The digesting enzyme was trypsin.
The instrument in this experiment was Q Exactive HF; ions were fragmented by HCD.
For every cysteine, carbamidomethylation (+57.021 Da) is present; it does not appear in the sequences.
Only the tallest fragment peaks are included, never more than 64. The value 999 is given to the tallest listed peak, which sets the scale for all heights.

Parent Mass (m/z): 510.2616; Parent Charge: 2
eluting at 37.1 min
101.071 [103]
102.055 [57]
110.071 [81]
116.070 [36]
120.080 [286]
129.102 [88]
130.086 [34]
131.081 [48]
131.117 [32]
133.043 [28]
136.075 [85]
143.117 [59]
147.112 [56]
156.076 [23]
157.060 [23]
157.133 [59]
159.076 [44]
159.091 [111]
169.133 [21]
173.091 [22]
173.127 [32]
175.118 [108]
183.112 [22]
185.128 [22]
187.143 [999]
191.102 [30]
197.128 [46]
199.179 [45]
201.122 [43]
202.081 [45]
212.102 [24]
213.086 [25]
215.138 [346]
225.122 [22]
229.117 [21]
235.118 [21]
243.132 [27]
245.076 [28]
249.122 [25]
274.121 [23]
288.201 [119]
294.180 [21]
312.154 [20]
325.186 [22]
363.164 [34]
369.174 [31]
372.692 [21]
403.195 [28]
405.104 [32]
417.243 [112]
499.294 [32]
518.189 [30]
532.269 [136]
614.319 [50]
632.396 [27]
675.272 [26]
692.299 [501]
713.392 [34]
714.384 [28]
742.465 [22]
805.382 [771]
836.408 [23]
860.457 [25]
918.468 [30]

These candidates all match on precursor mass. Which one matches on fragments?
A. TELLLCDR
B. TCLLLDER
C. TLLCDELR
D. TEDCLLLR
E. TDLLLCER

TLLCDELR (C). How many b and y ions match? 2 for A, 3 for B, 9 for C, 3 for D and 2 for E.

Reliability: firm
Peaks accounted for: 102.06 immonium E; 133.04 immonium C(cam); 175.12 y1; 187.14 a2; 197.13 b2-H2O; 215.14 b2; 225.12 int EL-H2O; 243.13 int EL; 245.08 int DE; 274.12 int LC; 288.20 y2; 403.20 y6²⁺; 405.10 int CDE; 417.24 y3; 518.19 int LCDE; 532.27 y4; 675.27 y5-NH3; 692.30 y5; 805.38 y6; 918.47 y7